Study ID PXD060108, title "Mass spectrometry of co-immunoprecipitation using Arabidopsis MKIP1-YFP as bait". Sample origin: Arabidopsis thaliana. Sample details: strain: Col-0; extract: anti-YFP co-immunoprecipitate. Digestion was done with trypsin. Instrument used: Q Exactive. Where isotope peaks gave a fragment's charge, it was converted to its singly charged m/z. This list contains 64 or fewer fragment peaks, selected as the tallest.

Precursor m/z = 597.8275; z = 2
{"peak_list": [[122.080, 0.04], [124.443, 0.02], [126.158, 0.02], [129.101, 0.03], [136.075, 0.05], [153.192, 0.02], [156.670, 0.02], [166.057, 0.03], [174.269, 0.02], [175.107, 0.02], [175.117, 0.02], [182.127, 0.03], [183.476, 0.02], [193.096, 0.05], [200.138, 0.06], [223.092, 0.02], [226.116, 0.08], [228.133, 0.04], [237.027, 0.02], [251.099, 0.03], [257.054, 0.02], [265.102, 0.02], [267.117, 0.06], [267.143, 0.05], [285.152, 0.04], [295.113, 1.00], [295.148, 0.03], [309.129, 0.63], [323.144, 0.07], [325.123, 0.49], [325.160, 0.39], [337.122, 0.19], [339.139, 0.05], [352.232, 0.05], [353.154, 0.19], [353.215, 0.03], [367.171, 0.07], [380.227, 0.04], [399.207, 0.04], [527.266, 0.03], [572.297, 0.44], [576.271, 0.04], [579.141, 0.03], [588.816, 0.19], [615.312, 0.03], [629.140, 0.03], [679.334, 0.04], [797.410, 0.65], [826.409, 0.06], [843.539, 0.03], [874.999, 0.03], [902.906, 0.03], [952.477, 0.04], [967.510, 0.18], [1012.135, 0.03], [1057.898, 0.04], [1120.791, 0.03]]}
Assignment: QVGLPQPQAEK (highly likely, 90%)
Elemental formula: C52H87N15O17 | Error: +0.0 ppm | Explained intensity: 29% | Bonds covered: 4 of 10 | Neutral mass: 1193.640 Da | Residues the ladder does not order: Q1-V2, P5-Q6, P7-K11
Matched peaks:
- 129.10: y1-H2O
- 200.14: a2
- 228.13: b2
- 267.14: b3-H2O
- 285.15: b3
- 380.23: b4-H2O
- 399.21: y7²⁺
- 572.30: y5
- 588.82: precursor-H2O²⁺
- 797.41: y7
- 967.51: y9